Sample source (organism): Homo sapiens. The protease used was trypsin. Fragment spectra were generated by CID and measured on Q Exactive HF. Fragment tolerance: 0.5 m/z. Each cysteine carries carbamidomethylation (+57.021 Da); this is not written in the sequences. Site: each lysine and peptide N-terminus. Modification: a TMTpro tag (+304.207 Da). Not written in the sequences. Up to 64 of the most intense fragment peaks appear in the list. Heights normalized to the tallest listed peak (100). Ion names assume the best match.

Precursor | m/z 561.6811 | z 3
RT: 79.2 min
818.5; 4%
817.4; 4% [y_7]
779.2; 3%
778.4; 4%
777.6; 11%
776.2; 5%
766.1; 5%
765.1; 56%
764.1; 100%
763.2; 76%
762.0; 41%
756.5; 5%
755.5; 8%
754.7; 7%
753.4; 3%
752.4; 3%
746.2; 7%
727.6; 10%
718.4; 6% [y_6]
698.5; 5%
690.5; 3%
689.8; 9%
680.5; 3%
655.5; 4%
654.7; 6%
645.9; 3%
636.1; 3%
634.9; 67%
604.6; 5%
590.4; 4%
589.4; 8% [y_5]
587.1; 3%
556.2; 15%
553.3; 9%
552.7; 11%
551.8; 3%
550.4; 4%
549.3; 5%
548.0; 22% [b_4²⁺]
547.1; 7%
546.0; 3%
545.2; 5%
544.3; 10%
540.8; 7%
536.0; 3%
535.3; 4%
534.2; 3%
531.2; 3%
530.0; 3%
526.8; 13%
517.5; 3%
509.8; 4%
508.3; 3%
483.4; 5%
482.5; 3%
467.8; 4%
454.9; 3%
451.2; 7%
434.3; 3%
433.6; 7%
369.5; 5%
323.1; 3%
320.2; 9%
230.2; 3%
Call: KEVEITSLR
Probability correct: 90%
Modifications: only the fixed ones; Calculated monoisotopic mass: 1682.0224 Da; Precursor mass error: -0.5 ppm; Matched intensity: 6%; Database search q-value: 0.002; Protein match: GRIP and coiled-coil domain-containing protein 1 (GCC1, Q96CN9); Protein's organism: Homo sapiens; Precursor neutral mass: 1682.021 Da; Residues whose order the peaks leave open: K1-E2, I5-R9